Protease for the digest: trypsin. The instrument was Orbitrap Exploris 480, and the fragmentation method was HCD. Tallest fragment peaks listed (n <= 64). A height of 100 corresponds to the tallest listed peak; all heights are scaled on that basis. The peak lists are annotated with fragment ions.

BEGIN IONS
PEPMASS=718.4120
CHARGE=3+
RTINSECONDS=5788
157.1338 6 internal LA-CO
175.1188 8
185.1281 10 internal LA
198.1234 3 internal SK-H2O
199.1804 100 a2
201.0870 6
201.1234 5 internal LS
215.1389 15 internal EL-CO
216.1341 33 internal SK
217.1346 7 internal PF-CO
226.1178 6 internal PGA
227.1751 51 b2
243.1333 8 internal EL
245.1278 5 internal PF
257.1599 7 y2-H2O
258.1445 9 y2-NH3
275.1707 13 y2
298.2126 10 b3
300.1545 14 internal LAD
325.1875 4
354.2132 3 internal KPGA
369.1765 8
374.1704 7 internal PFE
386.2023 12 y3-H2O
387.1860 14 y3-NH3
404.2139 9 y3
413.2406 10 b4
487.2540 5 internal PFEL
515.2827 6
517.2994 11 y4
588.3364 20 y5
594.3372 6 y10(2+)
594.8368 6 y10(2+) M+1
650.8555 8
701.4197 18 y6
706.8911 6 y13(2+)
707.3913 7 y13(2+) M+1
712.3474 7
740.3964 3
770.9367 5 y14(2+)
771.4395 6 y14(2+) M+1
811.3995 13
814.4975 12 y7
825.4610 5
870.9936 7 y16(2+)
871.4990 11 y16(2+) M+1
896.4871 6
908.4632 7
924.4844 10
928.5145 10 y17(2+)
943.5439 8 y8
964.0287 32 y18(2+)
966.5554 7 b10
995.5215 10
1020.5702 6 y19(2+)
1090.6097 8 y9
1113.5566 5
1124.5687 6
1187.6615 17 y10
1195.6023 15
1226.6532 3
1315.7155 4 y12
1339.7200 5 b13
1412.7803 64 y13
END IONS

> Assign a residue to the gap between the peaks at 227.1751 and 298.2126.
Gap of 71.0375 observed, consistent with residue mass 71.0371 for alanine (A).

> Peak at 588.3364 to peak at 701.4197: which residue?
With a residue mass of 113.0841, leucine or isoleucine (L/I) matches the gap of 113.0833.

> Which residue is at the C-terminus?
It is lysine (K).

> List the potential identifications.
LLADLSKPGAPFELLALEQK 99%

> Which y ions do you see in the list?
y2, y3, y4, y5, y6, y7, y8, y9, y10, y12, y13, y14, y16, y17, y18 and y19.

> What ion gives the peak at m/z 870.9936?
The ion observed at m/z 870.9936 is y16(2+). It represents the last 16 residues (LSKPGAPFELLALEQK), charge 2+.